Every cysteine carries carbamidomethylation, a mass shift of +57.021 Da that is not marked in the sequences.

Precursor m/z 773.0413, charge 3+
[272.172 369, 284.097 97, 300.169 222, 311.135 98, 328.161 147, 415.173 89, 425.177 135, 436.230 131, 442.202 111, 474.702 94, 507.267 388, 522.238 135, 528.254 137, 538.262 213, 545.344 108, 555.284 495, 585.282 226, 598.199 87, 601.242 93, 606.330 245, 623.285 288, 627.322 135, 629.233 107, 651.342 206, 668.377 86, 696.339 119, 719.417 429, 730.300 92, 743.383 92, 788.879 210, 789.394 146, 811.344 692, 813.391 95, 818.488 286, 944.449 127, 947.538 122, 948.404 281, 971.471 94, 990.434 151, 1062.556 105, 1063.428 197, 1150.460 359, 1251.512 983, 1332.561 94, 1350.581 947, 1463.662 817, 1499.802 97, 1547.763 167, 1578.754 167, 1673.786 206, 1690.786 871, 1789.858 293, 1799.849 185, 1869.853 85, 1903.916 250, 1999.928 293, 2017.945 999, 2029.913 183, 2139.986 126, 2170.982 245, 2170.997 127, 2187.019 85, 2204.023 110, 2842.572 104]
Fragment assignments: y4 = 522.238, y5 = 623.285, y7 = 811.344, y8 = 948.404, y8^2+ = 474.702, y9 = 1063.428, y10 = 1150.460, y11 = 1251.512, y12 = 1350.581, y13 = 1463.662, y14^2+ = 788.879, y15 = 1690.786, y16 = 1789.858, y17 = 1903.916, y18 = 2017.945, y19 = 2204.023, b2 = 300.169, b4 = 528.254, b5 = 627.322, b19 = 2170.997, y12-H2O = 1332.561, y18-H2O = 1999.928, y19-NH3 = 2187.019, a2 = 272.172, internal-NNV = 328.161, internal-WNN = 415.173, internal-NNVN = 442.202
Interpretation: LWNNVNLIVTSDHGMTQCSK
Probability: 99%
Precursor error: +1.3 ppm | Intensity explained: 60% | Backbone bonds with an ion: 16 of 19 | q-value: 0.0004 | Taxon: Mus musculus | Measured neutral mass: 2316.102 Da

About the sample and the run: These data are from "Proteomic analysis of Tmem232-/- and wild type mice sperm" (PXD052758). In terms of species, the sample is from Mus musculus. Recorded for this sample: material: sperm from caudal epididymis; time: 8 weeks old; multiplexed genotypes: Tmem232 knockout and wild type. Digestion was done with trypsin. The experiment used timsTOF Pro as its mass spectrometer. Fragment peaks have been charge-reduced to 1+ wherever their charge could be determined.